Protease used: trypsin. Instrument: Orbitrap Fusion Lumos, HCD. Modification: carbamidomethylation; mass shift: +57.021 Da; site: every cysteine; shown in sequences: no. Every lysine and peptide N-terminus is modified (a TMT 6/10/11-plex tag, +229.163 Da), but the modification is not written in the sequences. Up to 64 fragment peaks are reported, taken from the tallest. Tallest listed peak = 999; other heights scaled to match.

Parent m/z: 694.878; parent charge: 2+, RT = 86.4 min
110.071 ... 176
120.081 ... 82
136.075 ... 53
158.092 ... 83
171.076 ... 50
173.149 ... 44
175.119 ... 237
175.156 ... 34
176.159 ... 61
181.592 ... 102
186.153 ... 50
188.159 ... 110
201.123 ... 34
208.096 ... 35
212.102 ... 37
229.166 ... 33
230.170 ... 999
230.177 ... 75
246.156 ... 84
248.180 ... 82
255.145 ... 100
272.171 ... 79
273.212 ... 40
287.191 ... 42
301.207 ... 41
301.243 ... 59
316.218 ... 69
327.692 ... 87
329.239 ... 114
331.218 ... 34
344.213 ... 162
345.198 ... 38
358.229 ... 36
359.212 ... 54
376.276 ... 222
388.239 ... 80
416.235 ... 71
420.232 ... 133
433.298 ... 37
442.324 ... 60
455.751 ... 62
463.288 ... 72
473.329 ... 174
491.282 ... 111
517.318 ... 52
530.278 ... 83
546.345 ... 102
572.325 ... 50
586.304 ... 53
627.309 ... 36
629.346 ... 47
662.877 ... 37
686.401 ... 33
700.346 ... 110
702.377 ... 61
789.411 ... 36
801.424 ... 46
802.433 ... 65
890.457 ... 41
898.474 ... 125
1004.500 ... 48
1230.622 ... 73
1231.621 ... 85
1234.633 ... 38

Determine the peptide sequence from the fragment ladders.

Neutral mass 1387.741 Da (precursor m/z 694.878, 2+).

y fragments, read from the C-terminus, starting with one water and one proton (19.018):
y1 175.119: +156.101 = R
y2 272.171: +97.052 = P
y ion 801.424: +529.253 = an unread stretch
y ion 898.474: +97.050 = P
What remains between the final y ion and the whole peptide (MH+)? 490.27 = a gap that fits F + N, after taking off the terminal +229.16 (order open)

b ions, from the N-terminus, starting at a proton (1.007):
b1 344.213: +343.206 = N with the terminal +229.16
b2 491.282: +147.069 = F
b4 702.377: +211.095 = a gap that fits N + P (order open)
b5 789.411: +87.034 = S
b6 890.457: +101.046 = T
b7 1004.500: +114.043 = N
Gap from the last b ion to MH+ - H2O: 366.24 = an unread stretch

From b 702.377, y 801.424 and the neutral mass: 114.04 = N
From b 1004.500, y 272.171 and the neutral mass: 113.09 = L/I

Sequence matched: NFPNSTNLPR (theoretical mass 1387.741 Da). The steps do not tell L from I, so the letters chosen there are not shown by the ladders.

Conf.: 99%
Assigned peaks:
m/z 120.081: imm. F
m/z 158.092: y1-NH3
m/z 175.119: y1
m/z 230.170: tag ion
m/z 255.145: y2-NH3
m/z 272.171: y2
m/z 316.218: a1
m/z 344.213: b1
m/z 463.288: a2
m/z 491.282: b2
m/z 627.309: internal-PNSTNL
m/z 702.377: b4
m/z 789.411: b5
m/z 801.424: y7
m/z 890.457: b6
m/z 898.474: y8
m/z 1004.500: b7